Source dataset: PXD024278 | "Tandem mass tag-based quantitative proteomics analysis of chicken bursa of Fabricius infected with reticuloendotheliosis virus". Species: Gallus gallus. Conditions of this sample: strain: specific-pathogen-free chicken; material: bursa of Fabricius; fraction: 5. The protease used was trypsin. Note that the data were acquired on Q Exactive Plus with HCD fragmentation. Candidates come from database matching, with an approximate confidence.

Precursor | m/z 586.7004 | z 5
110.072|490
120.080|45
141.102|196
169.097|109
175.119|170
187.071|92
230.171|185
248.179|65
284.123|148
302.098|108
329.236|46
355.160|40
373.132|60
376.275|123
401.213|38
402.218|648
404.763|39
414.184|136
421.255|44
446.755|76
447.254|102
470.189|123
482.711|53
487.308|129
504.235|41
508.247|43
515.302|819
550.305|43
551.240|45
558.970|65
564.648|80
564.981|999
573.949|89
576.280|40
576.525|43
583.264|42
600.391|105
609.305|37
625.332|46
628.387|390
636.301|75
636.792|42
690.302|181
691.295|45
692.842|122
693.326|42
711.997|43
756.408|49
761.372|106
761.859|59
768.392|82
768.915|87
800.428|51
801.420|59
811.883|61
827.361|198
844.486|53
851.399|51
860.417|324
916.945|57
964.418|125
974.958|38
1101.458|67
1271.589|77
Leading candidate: [TMT6plex]-GDLIPADADLPTHLGLHHHGEEAER
Posterior probability: 99%
Formula: C124[13C]4H198N37[15N]O41
Calculated monoisotopic mass: 2928.4681 Da
Explained intensity: 68%
Backbone bonds with an ion: 16 of 24
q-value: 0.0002
Precursor neutral mass: 2928.466 Da
Identified fragments:
b3 515.302
b2 402.218
imm H 110.072
b4 628.387
y15(2+) 860.417
y7 827.361
int PA-28 141.102
tag ion 230.171
y6 690.302
y1 175.119
int PAD 284.123
y7(2+) 414.184
a3 487.308
y8 964.418
int PADAD 470.189
y12(2+) 692.842
int PA 169.097
int DAD 302.098
y13(2+) 761.372
a4 600.391
int AD 187.071
y15(3+) 573.949
y11 1271.589
y11(2+) 636.301
y14(2+) 811.883
int ADAD 373.132
y16(2+) 916.945
y8(2+) 482.711
y15-18(2+) 851.399
y9(2+) 551.240
int HLGL 421.255
y19(3+) 711.997
y4 504.235
int PADA 355.160